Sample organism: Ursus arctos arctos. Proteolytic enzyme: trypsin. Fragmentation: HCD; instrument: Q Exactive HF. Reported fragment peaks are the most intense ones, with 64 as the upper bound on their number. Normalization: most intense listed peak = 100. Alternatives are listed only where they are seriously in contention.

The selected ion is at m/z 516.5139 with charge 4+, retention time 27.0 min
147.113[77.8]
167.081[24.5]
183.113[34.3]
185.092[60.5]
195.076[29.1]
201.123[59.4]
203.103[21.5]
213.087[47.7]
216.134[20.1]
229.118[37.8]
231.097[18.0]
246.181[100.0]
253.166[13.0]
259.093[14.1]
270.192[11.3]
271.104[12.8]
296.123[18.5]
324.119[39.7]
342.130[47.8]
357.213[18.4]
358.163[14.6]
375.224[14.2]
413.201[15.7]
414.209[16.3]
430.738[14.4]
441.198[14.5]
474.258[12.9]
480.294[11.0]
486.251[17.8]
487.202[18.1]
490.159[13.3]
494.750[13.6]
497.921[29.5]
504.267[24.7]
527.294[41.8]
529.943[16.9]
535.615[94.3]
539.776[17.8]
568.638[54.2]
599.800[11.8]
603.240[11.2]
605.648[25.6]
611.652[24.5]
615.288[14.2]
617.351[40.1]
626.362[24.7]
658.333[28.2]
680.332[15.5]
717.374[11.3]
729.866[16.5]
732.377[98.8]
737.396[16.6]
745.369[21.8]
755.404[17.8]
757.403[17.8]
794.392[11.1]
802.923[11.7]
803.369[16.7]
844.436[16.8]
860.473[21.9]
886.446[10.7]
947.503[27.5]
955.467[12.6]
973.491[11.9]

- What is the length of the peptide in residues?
  The peptide is 17 residues long.

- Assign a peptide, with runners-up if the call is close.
  ETEVLRQEMSKDLEEVK
Assignment confidence: 0.99
Could also be: nothing close

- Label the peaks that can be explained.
  y1 (147.113) | int. EV-CO (201.123) | a2 (203.103) | b2-H2O (213.087) | int. SK (216.134) | int. EV (229.118) | b2 (231.097) | y2 (246.181) | int. EE (259.093) | int. LR (270.192) | b3-H2O (342.130) | y3-H2O (357.213) | int. DLE (358.163) | y3 (375.224) | int. RQE (414.209) | y7 2+ (430.738) | b4-H2O (441.198) | y8 2+ (474.258) | y4-H2O (486.251) | int. DLEE (487.202) | y12 3+ (497.921) | y4 (504.267) | int. LRQE (527.294) | y13 3+ (535.615) | y9 2+ (539.776) | y14 3+ (568.638) | y15 3+ (611.652) | y5 (617.351) | y6 (732.377) | y13 2+ (802.923) | y7 (860.473) | y8 (947.503)

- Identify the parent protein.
  Apolipoprotein A-I (APOA1, A0A452S0P0, Ursus americanus), residues 101 to 117 (not unique: other genes encoding it, 1).

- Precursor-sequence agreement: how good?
  Theoretical m/z 516.5136; mass error +0.6 ppm.

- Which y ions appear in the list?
  y1, y2, y3, y4, y5, y6, y7, y8, y9, y12, y13, y14 and y15.